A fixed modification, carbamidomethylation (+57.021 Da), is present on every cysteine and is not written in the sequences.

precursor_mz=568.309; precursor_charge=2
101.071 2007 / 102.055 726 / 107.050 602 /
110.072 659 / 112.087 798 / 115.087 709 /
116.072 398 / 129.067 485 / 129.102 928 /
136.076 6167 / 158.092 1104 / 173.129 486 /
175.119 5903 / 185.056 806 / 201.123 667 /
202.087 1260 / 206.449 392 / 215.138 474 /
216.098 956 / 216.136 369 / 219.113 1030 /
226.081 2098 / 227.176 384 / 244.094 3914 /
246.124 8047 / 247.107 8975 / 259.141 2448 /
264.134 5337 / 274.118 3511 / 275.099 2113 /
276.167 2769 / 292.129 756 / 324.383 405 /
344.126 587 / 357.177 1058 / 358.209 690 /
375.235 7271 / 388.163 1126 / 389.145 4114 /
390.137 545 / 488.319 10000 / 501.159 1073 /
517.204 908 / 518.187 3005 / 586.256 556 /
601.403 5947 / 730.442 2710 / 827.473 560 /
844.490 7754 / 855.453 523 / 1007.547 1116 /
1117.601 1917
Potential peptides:
  QYNEIIVTR, very strong
Elemental formula: C50H82N14O16
Bonds covered: 8 of 8
Source protein: PhoH family protein (H16_A2270, Q0K9F4)
Protein positions: 403-411
Taxon: Cupriavidus necator
Precursor neutral mass: 1134.603 Da
Order not fixed by the main ion series: none
Labelled peaks: {"101.07": "a1", "102.06": "immonium E", "112.09": "immonium R-NH3", "136.08": "immonium Y", "158.09": "y1-NH3", "173.13": "int. VT-CO", "175.12": "y1", "201.12": "int. VT", "216.10": "int. NE-CO", "226.08": "int. NE-H2O", "227.18": "int. II", "244.09": "int. NE", "259.14": "y2-NH3", "264.13": "a2", "274.12": "b2-H2O", "275.10": "b2-NH3", "276.17": "y2", "292.13": "b2", "357.18": "int. NEI", "358.21": "y3-NH3", "375.24": "y3", "388.16": "b3-H2O", "389.15": "b3-NH3", "488.32": "y4", "517.20": "b4-H2O", "518.19": "b4-NH3", "601.40": "y5", "730.44": "y6", "844.49": "y7", "1007.55": "y8"}

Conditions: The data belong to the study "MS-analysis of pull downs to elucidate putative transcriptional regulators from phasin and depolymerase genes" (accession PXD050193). Taxon: Cupriavidus necator H16. Sample conditions: strain: Re2058/pCB113 (derived from H16); material: promoter pull-down eluate from crude protein extract; medium: mineral salts medium with canola oil and urea; treatment: promoter DNA pull-down. Proteolysis: trypsin. The instrument in this experiment was Q Exactive HF. Note that fragments of known charge are reported as if singly charged.